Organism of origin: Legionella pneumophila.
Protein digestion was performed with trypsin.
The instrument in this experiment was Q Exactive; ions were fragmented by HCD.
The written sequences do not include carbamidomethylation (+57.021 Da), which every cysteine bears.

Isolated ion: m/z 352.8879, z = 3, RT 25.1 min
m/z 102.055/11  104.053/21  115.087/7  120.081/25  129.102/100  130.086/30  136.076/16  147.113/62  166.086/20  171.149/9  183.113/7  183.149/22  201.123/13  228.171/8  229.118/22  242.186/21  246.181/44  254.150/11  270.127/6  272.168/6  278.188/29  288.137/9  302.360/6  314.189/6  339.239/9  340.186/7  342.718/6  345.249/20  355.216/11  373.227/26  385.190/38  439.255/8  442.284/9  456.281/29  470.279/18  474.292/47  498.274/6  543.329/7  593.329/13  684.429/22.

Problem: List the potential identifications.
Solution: LKMPIEVVK
Certainty: 99%
Alternatives: nothing close

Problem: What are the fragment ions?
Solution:
mz,ion
102.055,imm(E)
104.053,imm(M)
129.102,y1-H2O
130.086,y1-NH3
147.113,y1
201.123,EV-CO internal
228.171,y2-H2O
229.118,EV internal
242.186,b2
246.181,y2
340.186,PIE internal
342.718,y6^2
345.249,y3
355.216,b3-H2O
373.227,b3
439.255,PIEV internal
442.284,a4
456.281,y4-H2O
470.279,b4
474.292,y4
684.429,y6

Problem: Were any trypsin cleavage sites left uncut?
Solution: Total missed: 1 (after K2).

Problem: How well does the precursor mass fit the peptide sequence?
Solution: The calculated m/z is 352.8877, so the error is +0.5 ppm.